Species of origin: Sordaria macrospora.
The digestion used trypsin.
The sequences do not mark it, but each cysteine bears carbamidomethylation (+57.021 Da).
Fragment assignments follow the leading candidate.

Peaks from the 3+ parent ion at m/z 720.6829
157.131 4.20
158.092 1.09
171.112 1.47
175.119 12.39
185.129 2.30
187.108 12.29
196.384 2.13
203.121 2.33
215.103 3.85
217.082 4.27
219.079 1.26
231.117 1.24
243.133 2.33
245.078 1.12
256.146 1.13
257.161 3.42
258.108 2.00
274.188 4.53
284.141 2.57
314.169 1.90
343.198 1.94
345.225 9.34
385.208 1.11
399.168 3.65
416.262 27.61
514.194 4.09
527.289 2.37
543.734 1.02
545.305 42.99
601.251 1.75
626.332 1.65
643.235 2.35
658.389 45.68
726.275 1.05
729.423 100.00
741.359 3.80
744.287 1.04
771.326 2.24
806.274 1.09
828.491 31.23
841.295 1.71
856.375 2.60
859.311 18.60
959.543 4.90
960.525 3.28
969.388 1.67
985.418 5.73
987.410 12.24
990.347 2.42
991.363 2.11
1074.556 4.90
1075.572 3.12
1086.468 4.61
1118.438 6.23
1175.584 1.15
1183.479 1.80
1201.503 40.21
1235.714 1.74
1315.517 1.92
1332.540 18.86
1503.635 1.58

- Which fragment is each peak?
  175.12 y1 +R, 274.19 y2 +V, 345.23 y3 +A, 416.26 y4 +A, 545.31 y5 +E, 658.39 y6 +L, 729.42 y7 +A, 828.49 y8 +V, 959.54 y9 +M, 1074.56 y10 +D, 215.10 b2 +DV, 343.20 b3 +K, 626.33 b5 +PW, 741.36 b6 +D, 856.38 b7 +D, 985.42 b8 +E, 1086.47 b9 +T, 543.73 b9++, 1201.50 b10 +D, 601.25 b10++, 1332.54 b11 +M, 158.09 y1-NH3, 257.16 y2-NH3, 527.29 y5-H2O, 1183.48 b10-H2O, 1315.52 b11-NH3, 187.11 a2, 171.11 internal VA, 185.13 internal AL, 203.12 internal MV-CO, 217.08 internal TD, 231.12 internal MV, 243.13 internal LE, 245.08 internal DE, 256.15 internal PW-CO, 284.14 internal PW, 314.17 internal ALE, 385.21 internal ALEA, 399.17 internal PWD, 514.19 internal PWDD, 643.24 internal PWDDE, 744.29 internal PWDDET

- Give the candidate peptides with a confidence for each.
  {"DVKPWDDETDMVALEAAVR": 0.99}

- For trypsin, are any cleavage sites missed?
  No missed sites.